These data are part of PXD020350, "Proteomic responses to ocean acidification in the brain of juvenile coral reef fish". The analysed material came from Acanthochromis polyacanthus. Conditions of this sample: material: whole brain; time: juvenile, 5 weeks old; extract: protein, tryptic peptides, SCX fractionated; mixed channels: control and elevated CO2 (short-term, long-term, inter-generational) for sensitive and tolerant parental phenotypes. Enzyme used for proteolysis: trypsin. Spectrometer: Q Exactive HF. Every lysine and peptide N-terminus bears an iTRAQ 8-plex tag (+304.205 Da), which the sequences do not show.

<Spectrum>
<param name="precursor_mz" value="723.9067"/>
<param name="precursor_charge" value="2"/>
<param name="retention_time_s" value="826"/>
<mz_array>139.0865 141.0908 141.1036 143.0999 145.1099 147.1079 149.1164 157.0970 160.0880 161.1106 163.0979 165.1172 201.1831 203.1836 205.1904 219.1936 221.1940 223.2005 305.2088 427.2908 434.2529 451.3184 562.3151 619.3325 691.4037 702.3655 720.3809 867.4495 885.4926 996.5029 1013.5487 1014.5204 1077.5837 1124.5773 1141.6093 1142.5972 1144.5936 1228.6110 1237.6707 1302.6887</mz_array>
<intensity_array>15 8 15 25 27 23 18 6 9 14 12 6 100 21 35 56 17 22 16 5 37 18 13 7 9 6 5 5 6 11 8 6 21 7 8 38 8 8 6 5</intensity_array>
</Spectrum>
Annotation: 451.3184 = y1; 885.4926 = y5; 1013.5487 = y6; 434.2529 = b1; 562.3151 = b2; 619.3325 = b3; 720.3809 = b4; 867.4495 = b5; 996.5029 = b6; 702.3655 = b4-H2O
Peptide call: EQGTFEK
Confidence: very strong
Modified residues: only the fixed ones; Calculated monoisotopic mass: 1445.7976 Da; Precursor mass error: +0.9 ppm; Bonds covered: 6 of 6; Residues whose order the peaks leave open: none